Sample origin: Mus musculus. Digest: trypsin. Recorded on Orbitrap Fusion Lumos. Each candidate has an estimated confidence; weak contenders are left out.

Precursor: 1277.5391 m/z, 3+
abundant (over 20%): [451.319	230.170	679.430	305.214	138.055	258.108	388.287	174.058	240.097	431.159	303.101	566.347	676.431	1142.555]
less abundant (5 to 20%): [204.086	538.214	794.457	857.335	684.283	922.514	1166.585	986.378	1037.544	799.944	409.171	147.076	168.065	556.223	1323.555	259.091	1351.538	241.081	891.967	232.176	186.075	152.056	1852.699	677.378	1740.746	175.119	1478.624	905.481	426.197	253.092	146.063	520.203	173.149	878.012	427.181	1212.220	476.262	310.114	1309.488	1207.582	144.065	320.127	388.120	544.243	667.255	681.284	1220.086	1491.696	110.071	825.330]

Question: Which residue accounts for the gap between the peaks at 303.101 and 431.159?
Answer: The distance between the peaks is 128.058, which fits the residue mass of glutamine (Q), 128.059.

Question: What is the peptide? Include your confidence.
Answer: (ac)-MEQLS(ph)DEEIDHGAEEDS(ph)DK(tmtpro)EDQDLDK(tmtpro) (0.99)

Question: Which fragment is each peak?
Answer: imm H = 110.071, a1 = 146.063, b1 = 174.058, internal EQ-H2O = 240.097, internal EE-H2O = 241.081, internal DH = 253.092, internal EQ = 258.108, internal EE = 259.091, b2 = 303.101, whole tag = 305.214, internal DHG = 310.114, b3 = 431.159, y1 = 451.319, b4 = 544.243, y2 = 566.347, internal DK(tmtpro)E = 677.378, y3 = 679.430, y4 = 794.457, y8++ = 799.944, b7-H3PO4 = 857.335, y10-H3PO4++ = 891.967, y5-NH3 = 905.481, y5 = 922.514, b8-H3PO4 = 986.378, y6 = 1037.544, y15-H3PO4++ = 1142.555, y7 = 1166.585, b11-H3PO4 = 1351.538, b16-H3PO4 = 1852.699

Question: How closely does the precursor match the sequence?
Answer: Since the calculated m/z is 1277.5385, the error works out to +0.5 ppm.

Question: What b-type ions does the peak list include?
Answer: b1, b2, b3 and b4.

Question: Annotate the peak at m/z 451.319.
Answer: Assignment for m/z 451.319: y1, i.e. the last residue (K), charge 1+.

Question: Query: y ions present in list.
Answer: y1, y2, y3, y4, y5, y6, y7 and y8.